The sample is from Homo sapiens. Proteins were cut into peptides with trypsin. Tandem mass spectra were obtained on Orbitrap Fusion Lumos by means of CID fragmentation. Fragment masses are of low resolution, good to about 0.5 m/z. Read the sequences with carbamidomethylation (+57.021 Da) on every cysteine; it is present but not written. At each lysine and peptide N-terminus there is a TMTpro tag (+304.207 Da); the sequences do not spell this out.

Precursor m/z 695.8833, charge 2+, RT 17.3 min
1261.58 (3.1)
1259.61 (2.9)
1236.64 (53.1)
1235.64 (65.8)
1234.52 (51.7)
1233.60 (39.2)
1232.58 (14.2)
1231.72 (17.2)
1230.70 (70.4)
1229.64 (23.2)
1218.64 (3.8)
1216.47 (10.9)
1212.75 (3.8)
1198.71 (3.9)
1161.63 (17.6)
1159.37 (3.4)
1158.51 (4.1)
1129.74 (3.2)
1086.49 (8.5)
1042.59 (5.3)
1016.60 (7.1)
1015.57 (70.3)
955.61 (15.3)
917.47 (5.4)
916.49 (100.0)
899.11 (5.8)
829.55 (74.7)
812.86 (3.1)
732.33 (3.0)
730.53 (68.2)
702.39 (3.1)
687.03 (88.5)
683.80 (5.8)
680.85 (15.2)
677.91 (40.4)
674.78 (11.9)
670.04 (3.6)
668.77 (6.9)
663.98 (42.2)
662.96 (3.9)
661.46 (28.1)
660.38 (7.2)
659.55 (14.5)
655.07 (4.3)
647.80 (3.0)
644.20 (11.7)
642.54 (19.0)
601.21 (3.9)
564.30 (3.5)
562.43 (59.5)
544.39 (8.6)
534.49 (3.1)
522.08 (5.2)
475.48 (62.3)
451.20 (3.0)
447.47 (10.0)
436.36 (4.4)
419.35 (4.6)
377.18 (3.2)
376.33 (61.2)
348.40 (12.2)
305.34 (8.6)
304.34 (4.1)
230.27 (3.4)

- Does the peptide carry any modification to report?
  Nope.

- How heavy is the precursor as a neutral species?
  Evaluating 2 × (m/z − 1.00728) gives 1389.752 Da.

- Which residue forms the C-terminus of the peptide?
  Arginine, written R.

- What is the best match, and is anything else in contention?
  AVSPAPQSSSR (high)

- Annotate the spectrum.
  y4 at 436.36, y5 at 564.30, y6 at 661.46, y7 at 732.33, y8 at 829.55, y9 at 916.49, y10 at 1015.57, b1 at 376.33, b2 at 475.48, b3 at 562.43, b4 at 659.55, b5 at 730.53, b7 at 955.61, b8 at 1042.59, b9 at 1129.74, y4-NH3 at 419.35, b3-H2O at 544.39, b10-H2O at 1198.71, a1 at 348.40, a2 at 447.47, a3 at 534.49, prec-H2O++ at 687.03, b1 isotope at 377.18, b4 isotope at 660.38, y9 isotope at 917.47, y10 isotope at 1016.60

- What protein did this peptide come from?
  Ubiquitin carboxyl-terminal hydrolase 36 (USP36, Q9P275), residues 740 to 750.

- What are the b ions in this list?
  b1, b2, b3, b4, b5, b7, b8 and b9.

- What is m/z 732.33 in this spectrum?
  m/z 732.33, ion y7, the last 7 residues (APQSSSR), charge 1+.

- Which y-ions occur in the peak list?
  y4, y5, y6, y7, y8, y9 and y10.